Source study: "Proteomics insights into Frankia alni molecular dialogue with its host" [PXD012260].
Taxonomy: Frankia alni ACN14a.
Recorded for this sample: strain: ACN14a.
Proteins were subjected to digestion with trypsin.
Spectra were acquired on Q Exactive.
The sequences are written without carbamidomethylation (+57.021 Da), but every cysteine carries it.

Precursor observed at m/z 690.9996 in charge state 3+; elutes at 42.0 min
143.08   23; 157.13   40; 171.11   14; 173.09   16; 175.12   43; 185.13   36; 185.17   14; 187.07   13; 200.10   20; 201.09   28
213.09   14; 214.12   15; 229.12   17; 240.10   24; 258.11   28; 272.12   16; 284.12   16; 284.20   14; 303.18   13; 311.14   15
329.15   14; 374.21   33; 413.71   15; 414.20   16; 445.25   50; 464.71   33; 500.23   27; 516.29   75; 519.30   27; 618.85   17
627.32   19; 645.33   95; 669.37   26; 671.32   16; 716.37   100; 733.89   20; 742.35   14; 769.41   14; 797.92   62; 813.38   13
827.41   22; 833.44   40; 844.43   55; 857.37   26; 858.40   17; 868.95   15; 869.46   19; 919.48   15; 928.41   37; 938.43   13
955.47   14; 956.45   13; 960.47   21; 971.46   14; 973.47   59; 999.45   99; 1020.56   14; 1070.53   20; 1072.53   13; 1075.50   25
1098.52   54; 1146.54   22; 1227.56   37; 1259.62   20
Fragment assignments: 175.12 y1; 303.18 y2; 374.21 y3; 445.25 y4; 516.29 y5; 645.33 y6; 716.37 y7; 844.43 y8; 973.47 y9; 1072.53 y10; 187.07 b2; 258.11 b3; 857.37 b8; 928.41 b9; 464.71 b9++; 999.45 b10; 500.23 b10++; 1098.52 b11; 1227.56 b12; 627.32 y6-H2O; 827.41 y8-NH3; 413.71 y8-H2O++; 414.20 y8-NH3++; 955.47 y9-H2O; 956.45 y9-NH3; 240.10 b3-H2O; 971.46 a10; 1070.53 a11; 143.08 int. AA; 171.11 int. AV; 173.09 int. AE-CO; 200.10 int. QA; 201.09 int. AE; 214.12 int. AAA; 229.12 int. VE; 272.12 int. AEA; 311.14 int. EQA-H2O; 329.15 int. EQA
Ranked matches:
  ADADQRAEAAVEQAEAAAQR, high, 99%
Precursor error: +2.1 ppm | Intensity explained: 69% | Bonds covered: 14 of 19 | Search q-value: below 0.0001 | Protein: PAS domain-containing protein (FRAAL5693, Q0RDZ1) | Precursor neutral mass: 2069.977 Da | Stretches of unproven order: A1-D2, D4-E8